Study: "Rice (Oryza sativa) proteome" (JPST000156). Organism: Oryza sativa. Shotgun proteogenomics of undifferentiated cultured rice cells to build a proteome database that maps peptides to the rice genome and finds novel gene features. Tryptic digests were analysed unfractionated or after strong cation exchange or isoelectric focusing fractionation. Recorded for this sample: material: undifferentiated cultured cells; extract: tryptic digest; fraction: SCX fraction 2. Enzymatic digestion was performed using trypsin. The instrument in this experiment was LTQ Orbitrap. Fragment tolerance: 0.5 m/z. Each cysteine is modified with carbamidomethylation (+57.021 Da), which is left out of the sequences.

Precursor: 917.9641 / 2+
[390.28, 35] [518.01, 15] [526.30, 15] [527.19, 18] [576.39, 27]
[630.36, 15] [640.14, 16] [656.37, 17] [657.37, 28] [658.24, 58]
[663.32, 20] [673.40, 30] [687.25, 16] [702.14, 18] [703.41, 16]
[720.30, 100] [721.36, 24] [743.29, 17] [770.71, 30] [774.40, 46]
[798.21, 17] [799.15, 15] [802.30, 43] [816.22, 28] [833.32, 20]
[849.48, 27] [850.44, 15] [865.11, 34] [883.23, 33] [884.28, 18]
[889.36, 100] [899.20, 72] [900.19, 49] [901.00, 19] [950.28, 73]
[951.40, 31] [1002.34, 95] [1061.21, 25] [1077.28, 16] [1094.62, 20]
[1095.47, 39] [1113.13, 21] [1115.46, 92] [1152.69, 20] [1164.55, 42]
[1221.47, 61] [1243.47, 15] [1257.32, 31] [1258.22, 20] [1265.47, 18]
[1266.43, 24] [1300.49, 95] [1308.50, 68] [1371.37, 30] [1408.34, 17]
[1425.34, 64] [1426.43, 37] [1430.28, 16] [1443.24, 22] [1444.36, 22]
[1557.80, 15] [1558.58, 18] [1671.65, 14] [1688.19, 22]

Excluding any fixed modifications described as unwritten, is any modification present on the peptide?
None to report.

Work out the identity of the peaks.
- 687.25: y6
- 774.40: y7 +S
- 889.36: y8 +D
- 1002.34: y9 +L
- 1115.46: y10 +L
- 1243.47: y11 +Q
- 1300.49: y12 +G
- 1371.37: y13 +A
- 743.29: y14²⁺ +N
- 720.30: b7
- 833.32: b8 +L
- 1061.21: b10 +LD
- 518.01: b5-NH3
- 702.14: b7-H2O
- 816.22: b8-NH3
- 1558.58: b15-NH3
- 1671.65: y16 or b16-NH3
- 721.36: b7 isotope

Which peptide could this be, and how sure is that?
YGENAGQLLDSNEALLK, 99%

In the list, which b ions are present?
b7, b8 and b10.

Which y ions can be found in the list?
y6, y7, y8, y9, y10, y11, y12, y13 and y14.

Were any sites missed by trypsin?
No site was missed.

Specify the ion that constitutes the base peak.
Ion y8 is the peak at m/z 889.36: the last 8 residues (DSNEALLK), charge 1+.